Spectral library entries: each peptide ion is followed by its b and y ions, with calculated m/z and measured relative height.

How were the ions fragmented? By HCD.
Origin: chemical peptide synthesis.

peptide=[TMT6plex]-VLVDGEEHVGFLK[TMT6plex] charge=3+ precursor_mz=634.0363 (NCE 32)
329.239   5% = b1
376.276   18% = y1
442.323   4% = b2
465.292   11% = y6++
489.360   18% = y2
529.813   3% = y7++
541.391   6% = b3
554.795   75% = b8++
604.330   17% = b9++
622.845   5% = y9++
632.840   14% = b10++
636.428   14% = y3
656.418   18% = b4
693.450   100% = y4
706.375   5% = b11++
713.440   4% = b5
729.893   1% = y11++
762.917   2% = b12++
786.435   2% = y12++
792.518   31% = y5
842.482   19% = b6
929.577   2% = y6
971.525   51% = b7
1108.584   2% = b8

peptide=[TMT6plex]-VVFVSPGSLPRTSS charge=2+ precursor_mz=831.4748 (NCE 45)
193.082   1% = y2
329.239   100% = b1
428.307   57% = b2
450.231   1% = y4
547.283   13% = y5
575.375   35% = b3
660.367   3% = y6
674.444   14% = b4
761.476   11% = b5
804.421   1% = y8
901.474   7% = y9
915.550   1% = b7
988.506   4% = y10
1002.582   2% = b8
1087.574   2% = y11
1234.643   3% = y12
1333.711   2% = y13

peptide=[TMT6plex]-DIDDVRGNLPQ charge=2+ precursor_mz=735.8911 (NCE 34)
147.076   17% = y1
244.129   94% = y2
345.197   41% = b1
357.213   5% = y3
458.281   11% = b2
472.256   11% = b6++
500.767   3% = b7++
557.788   24% = b8++
573.308   34% = b3
614.330   16% = b9++
662.857   13% = b10++
684.379   4% = y6
688.335   100% = b4
783.447   87% = y7
787.404   14% = b5
898.474   22% = y8
943.505   1% = b6
1013.501   6% = y9
1114.569   5% = b8
1126.585   16% = y10
1227.653   3% = b9

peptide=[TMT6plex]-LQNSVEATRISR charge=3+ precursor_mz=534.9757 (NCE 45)
175.119   80% = y1
262.151   23% = y2
266.172   4% = y4++
316.696   4% = y5++
343.254   74% = b1
352.214   37% = y6++
375.235   32% = y3
416.735   4% = y7++
466.270   4% = y8++
471.313   100% = b2
509.786   7% = y9++
531.336   2% = y4
566.807   7% = y10++
585.356   88% = b3
614.846   4% = b9++
630.836   12% = y11++
632.384   2% = y5
671.388   4% = b10++
672.388   62% = b4
703.421   7% = y6
714.904   5% = b11++
771.456   14% = b5
832.464   5% = y7
900.499   10% = b6
931.532   2% = y8
971.536   4% = b7
1018.564   3% = y9
1072.584   8% = b8
1132.607   3% = y10
1228.685   1% = b9
1260.666   1% = y11